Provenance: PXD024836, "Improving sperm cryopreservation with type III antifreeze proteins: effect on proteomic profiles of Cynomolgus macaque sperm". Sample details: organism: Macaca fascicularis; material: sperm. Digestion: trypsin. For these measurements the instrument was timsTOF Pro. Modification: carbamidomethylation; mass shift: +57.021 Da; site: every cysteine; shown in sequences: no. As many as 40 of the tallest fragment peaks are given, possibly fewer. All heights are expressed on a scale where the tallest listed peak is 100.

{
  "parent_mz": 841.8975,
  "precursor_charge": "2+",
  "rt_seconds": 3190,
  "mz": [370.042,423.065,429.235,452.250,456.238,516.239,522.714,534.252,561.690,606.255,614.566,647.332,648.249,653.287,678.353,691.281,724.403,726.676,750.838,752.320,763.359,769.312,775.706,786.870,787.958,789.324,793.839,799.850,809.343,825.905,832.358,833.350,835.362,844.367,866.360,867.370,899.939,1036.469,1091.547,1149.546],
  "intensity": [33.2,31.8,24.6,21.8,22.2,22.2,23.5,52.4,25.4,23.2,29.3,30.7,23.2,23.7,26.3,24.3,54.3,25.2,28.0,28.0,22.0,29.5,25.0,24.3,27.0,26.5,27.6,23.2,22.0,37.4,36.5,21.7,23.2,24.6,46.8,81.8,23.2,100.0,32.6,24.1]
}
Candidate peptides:
* IGSEFIGIGGNYDGAGR, 90%
Modifications: none
Elemental formula: C73H111N21O25
Precursor mass error: -15.2 ppm
Intensity explained: 26%
Cleavages seen: 5 of 16
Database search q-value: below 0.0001
Cleavage: one end was not made by the enzyme
What each peak is: y_11 1036.469; b_5 534.252; y_9 866.360; b_6 647.332; y_7 752.320; y_12 1149.546; b_5-18 516.239; y_8 809.343